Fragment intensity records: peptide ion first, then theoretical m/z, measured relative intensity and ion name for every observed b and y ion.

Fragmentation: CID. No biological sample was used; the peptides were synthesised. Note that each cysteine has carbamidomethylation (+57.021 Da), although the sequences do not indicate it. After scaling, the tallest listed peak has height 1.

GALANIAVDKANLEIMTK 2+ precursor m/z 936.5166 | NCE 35
313.187,0.030 b_4; 379.201,0.194 y_3; 427.230,0.042 b_5; 477.274,0.006 b_10^2+; 492.285,0.234 y_4; 524.297,0.104 y_9^2+; 540.314,0.124 b_6; 611.351,0.073 b_7; 621.328,0.122 y_5; 626.356,0.042 b_13^2+
631.345,0.014 y_11^2+; 666.863,0.059 y_12^2+; 690.878,0.160 b_14^2+; 710.420,0.168 b_8; 723.405,0.103 y_13^2+; 734.412,0.109 y_6; 747.420,0.099 b_15^2+; 780.427,0.280 y_14^2+; 812.940,0.049 b_16^2+; 815.945,0.362 y_15^2+
825.446,0.120 b_9; 848.455,0.206 y_7; 863.464,0.150 b_17^2+; 872.487,0.229 y_16^2+; 919.492,0.490 y_8; 953.541,0.032 b_10; 1024.579,0.152 b_11; 1047.587,0.479 y_9; 1138.621,0.102 b_12; 1162.614,0.649 y_10
1251.706,0.112 b_13; 1261.682,0.470 y_11; 1332.719,1.000 y_12; 1380.748,0.166 b_14; 1445.803,0.139 y_13; 1493.832,0.186 b_15; 1559.846,0.100 y_14; 1624.873,0.170 b_16; 1630.883,0.035 y_15; 1725.920,0.046 b_17
1743.967,0.022 y_16

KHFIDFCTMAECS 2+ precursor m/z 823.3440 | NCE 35
266.081,0.084 y_2; 266.161,0.084 b_2; 395.123,0.035 y_3; 413.230,0.043 b_3; 466.160,0.063 y_4; 474.723,0.013 b_7^2+; 525.247,0.011 b_8^2+; 526.314,0.098 b_4; 590.768,0.051 b_9^2+; 597.201,0.074 y_5
626.286,0.146 b_10^2+; 641.341,0.178 b_5; 690.807,0.246 b_11^2+; 698.248,0.078 y_6; 759.297,0.154 y_12^2+; 770.823,1.000 b_12^2+; 788.409,0.229 b_6; 858.279,0.057 y_7; 948.440,0.080 b_7; 1005.347,0.088 y_8
1049.487,0.066 b_8; 1120.374,0.055 y_9; 1180.528,0.238 b_9; 1233.458,0.031 y_10; 1251.565,0.226 b_10; 1380.527,0.297 y_11; 1380.608,0.297 b_11; 1517.586,0.005 y_12

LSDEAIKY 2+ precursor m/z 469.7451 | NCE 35
182.081,0.454 y_1; 201.123,0.327 b_2; 310.176,0.716 y_2; 312.174,0.005 y_5^2+; 316.150,0.110 b_3; 369.687,0.066 y_6^2+; 379.208,0.073 b_7^2+; 413.203,0.028 y_7^2+; 423.260,0.207 y_3; 445.193,0.114 b_4
494.297,0.254 y_4; 516.230,0.238 b_5; 623.340,0.177 y_5; 629.314,0.750 b_6; 738.367,1.000 y_6; 757.409,0.502 b_7; 825.399,0.434 y_7

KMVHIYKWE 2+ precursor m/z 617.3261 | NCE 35
260.143,0.063 b_2; 305.181,0.001 b_5^2+; 313.153,0.006 y_4^2+; 334.140,0.130 y_2; 359.211,0.059 b_3; 438.224,0.054 y_6^2+; 450.760,0.025 b_7^2+; 462.235,0.087 y_3; 487.758,0.115 y_7^2+; 496.270,0.324 b_4
543.799,1.000 b_8^2+; 553.279,0.146 y_8^2+; 609.354,0.545 b_5; 625.298,0.086 y_4; 738.382,0.098 y_5; 772.417,0.145 b_6; 875.441,0.151 y_6; 900.512,0.285 b_7; 974.509,0.095 y_7; 1086.592,0.194 b_8
1105.550,0.093 y_8

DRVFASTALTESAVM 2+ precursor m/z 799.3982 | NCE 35
249.127,0.041 y_2; 272.135,0.014 b_2; 320.164,0.008 y_3; 371.204,0.033 b_3; 389.198,0.024 b_7^2+; 407.196,0.033 y_4; 481.259,0.014 b_9^2+; 518.272,0.057 b_4; 531.783,0.018 b_10^2+; 536.238,0.043 y_5
589.309,0.086 b_5; 596.304,0.037 b_11^2+; 637.286,0.115 y_6; 639.820,0.110 b_12^2+; 675.338,0.427 b_13^2+; 676.341,0.059 b_6; 724.873,1.000 b_14^2+; 750.370,0.082 y_7; 777.389,0.095 b_7; 821.407,0.026 y_8
848.426,0.103 b_8; 922.455,0.023 y_9; 961.510,0.237 b_9; 1009.487,0.034 y_10; 1062.558,0.116 b_10; 1080.524,0.031 y_11; 1191.600,0.138 b_11; 1227.593,0.015 y_12; 1278.632,0.043 b_12; 1326.661,0.005 y_13
1349.670,0.236 b_13; 1448.738,0.012 b_14

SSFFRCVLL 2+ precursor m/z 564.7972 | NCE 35
175.071,0.003 b_2; 245.186,0.112 y_2; 313.158,0.001 b_5^2+; 322.140,0.008 b_3; 344.254,0.003 y_3; 393.174,0.001 b_6^2+; 404.231,0.001 y_6^2+; 442.708,0.110 b_7^2+; 469.208,0.014 b_4; 477.765,0.134 y_7^2+
499.250,1.000 b_8^2+; 504.285,0.016 y_4; 521.281,0.005 y_8^2+; 625.309,0.029 b_5; 660.386,0.033 y_5; 785.340,0.014 b_6; 807.455,0.043 y_6; 884.408,0.303 b_7; 954.523,0.018 y_7; 997.492,0.125 b_8
1041.555,0.001 y_8

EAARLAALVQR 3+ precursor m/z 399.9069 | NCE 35
152.092,0.008 y_2^2+; 175.119,0.389 y_1; 201.627,0.226 y_3^2+; 258.169,0.627 y_4^2+; 271.158,0.016 b_5^2+; 272.124,0.011 b_3; 293.687,0.679 y_5^2+; 303.178,0.805 y_2; 306.677,0.030 b_6^2+; 329.206,0.030 y_6^2+
342.195,0.038 b_7^2+; 385.748,0.062 y_7^2+; 402.246,0.588 y_3; 428.225,0.031 b_4; 448.272,0.040 b_9^2+; 463.798,0.026 y_8^2+; 499.317,0.310 y_9^2+; 512.301,0.016 b_10^2+; 515.330,0.631 y_4; 541.309,0.040 b_5
586.367,1.000 y_5; 612.346,0.012 b_6; 657.404,0.019 y_6; 683.383,0.023 b_7; 770.488,0.005 y_7; 796.468,0.006 b_8

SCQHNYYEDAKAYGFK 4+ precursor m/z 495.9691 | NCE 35
147.113,0.011 y_1; 176.105,0.001 y_3^2+; 238.471,0.001 y_6^3+; 248.070,0.050 b_2; 257.097,0.012 b_4^2+; 257.637,0.012 y_4^2+; 262.150,0.003 y_7^3+; 293.155,0.018 y_5^2+; 294.181,0.004 y_2; 300.492,0.007 y_8^3+
314.119,0.018 b_5^2+; 343.506,0.004 y_9^3+; 351.203,0.019 y_3; 357.203,0.025 y_6^2+; 376.129,0.003 b_3; 392.721,1.000 y_7^2+; 395.650,0.033 b_6^2+; 397.861,0.018 y_10^3+; 450.235,0.062 y_8^2+; 452.215,0.036 y_11^3+
466.191,0.012 b_11^3+; 477.182,0.084 b_7^2+; 489.870,0.037 b_12^3+; 513.187,0.025 b_4; 514.756,0.105 y_9^2+; 535.916,0.063 y_13^3+; 541.703,0.054 b_8^2+; 544.225,0.011 b_13^3+; 563.232,0.016 b_14^3+; 578.602,0.172 y_14^3+
585.303,0.131 y_5; 596.288,0.225 y_10^2+; 599.217,0.356 b_9^2+; 612.255,0.019 b_15^3+; 627.230,0.043 b_5; 631.946,0.146 y_15^3+; 634.735,0.021 b_10^2+; 677.819,0.107 y_11^2+; 698.783,0.005 b_11^2+; 713.398,0.010 y_6
734.841,0.069 y_12^2+; 784.435,0.006 y_7; 790.294,0.051 b_6; 803.370,0.005 y_13^2+; 815.833,0.001 b_13^2+; 844.344,0.022 b_14^2+; 867.400,0.003 y_14^2+; 899.462,0.006 y_8; 953.357,0.031 b_7; 1082.400,0.002 b_8
1191.568,0.001 y_10; 1197.427,0.001 b_9; 1268.464,0.003 b_10